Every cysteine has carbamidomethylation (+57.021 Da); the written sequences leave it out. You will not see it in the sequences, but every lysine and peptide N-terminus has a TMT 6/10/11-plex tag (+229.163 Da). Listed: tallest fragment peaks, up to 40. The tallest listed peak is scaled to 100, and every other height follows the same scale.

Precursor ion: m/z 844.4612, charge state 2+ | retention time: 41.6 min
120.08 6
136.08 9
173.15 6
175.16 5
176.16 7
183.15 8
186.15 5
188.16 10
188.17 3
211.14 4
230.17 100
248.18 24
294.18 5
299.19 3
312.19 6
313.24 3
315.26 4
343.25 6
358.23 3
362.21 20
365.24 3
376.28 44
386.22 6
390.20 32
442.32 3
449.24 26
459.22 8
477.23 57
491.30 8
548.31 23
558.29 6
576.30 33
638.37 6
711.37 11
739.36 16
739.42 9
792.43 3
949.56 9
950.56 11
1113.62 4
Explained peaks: y(1) (376.28), y(2) (491.30), y(3) (638.37), y(4) (739.42), y(6) (949.56), b(1) (390.20), b(2) (477.23), b(3) (576.30), b(4) (739.36), b(2)-H2O (459.22), b(3)-H2O (558.29), a(1) (362.21), a(2) (449.24), a(3) (548.31), a(4) (711.37), PL-CO internal (183.15), PL internal (211.14), PLT-H2O internal (294.18), PLT internal (312.19), imm F (120.08), imm Y (136.08), whole tag (230.17), y(6) 13C (950.56)
Ranked matches:
* CSVYPLTFDK 99%
Modifications: only the fixed ones
Formula: C72[13C]8H124N14[15N]2O21S
Share of listed intensity explained: 83%
Bonds covered: 8 of 9
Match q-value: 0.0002

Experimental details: Taxon: Rattus norvegicus. The proteins had been digested by trypsin. Run on Orbitrap Fusion, fragmented with HCD.